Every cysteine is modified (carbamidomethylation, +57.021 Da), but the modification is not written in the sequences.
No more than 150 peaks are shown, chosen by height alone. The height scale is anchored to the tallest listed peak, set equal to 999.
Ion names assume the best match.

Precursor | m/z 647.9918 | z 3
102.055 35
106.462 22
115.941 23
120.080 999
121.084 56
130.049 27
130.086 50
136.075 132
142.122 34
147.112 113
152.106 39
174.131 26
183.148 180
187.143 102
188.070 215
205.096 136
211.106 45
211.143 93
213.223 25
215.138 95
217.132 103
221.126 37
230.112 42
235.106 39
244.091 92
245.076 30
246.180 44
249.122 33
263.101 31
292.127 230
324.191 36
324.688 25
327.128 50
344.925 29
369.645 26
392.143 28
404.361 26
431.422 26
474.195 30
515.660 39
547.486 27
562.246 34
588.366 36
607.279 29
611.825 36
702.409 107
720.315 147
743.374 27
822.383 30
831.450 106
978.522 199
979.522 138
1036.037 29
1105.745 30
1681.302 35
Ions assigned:
102.055 → imm E
120.080 → imm F
121.084 → imm F 13C
130.086 → y1-NH3
147.112 → y1
187.143 → a2
215.138 → b2
221.126 → internal TF-CO
230.112 → internal TQ
235.106 → internal FD-CO
244.091 → internal EN
245.076 → internal DE
246.180 → y2
249.122 → internal TF
263.101 → internal FD
392.143 → internal FDE
588.366 → y5
611.825 → y10²⁺
702.409 → y6
720.315 → b6
831.450 → y7
978.522 → y8
979.522 → y8 13C
Best candidate: LTFDENPFFENTQLVK [99%]
Monoisotopic mass: 1940.9520 Da | Precursor mass error: +0.8 ppm | Bonds covered: 8 of 15 | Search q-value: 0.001 | Observed mass: 1940.954 Da

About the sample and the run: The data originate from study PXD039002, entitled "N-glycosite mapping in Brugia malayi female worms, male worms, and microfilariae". Species sampled: Brugia malayi. Protease: trypsin. The mass spectrometer used was Q Exactive, with HCD as the fragmentation method.